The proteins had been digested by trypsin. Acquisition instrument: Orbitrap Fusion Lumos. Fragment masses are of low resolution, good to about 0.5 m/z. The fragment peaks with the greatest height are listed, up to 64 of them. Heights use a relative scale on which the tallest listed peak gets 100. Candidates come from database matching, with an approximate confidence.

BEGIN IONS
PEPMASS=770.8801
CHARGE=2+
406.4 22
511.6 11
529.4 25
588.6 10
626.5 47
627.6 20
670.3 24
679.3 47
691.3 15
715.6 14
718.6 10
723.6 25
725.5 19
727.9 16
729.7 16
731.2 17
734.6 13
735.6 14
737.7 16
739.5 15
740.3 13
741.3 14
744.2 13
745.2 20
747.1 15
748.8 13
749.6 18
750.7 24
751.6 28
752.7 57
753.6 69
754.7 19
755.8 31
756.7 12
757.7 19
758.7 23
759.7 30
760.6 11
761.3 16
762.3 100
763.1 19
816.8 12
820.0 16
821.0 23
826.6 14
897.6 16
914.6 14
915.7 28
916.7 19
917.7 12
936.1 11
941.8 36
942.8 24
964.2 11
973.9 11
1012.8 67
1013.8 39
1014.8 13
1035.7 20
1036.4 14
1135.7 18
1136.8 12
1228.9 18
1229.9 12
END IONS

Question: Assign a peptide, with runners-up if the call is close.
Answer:
#1 ALQSEADTVGYTASK (0.99)

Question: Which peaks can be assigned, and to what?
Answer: y4 406.4, b5 529.4, y6 626.5, y6 13C 627.6, y13++ 679.3, b7 715.6, y7 725.5, y14++ 735.6, p-H2O++ 762.3, y8 826.6, b9-H2O 897.6, b9 915.7, b9 13C 916.7, y9 941.8, y9 13C 942.8, y10 1012.8, y10 13C 1013.8, b11 1135.7, b11 13C 1136.8, y12 1228.9, y12 13C 1229.9

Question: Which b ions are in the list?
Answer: b5, b7, b9 and b11.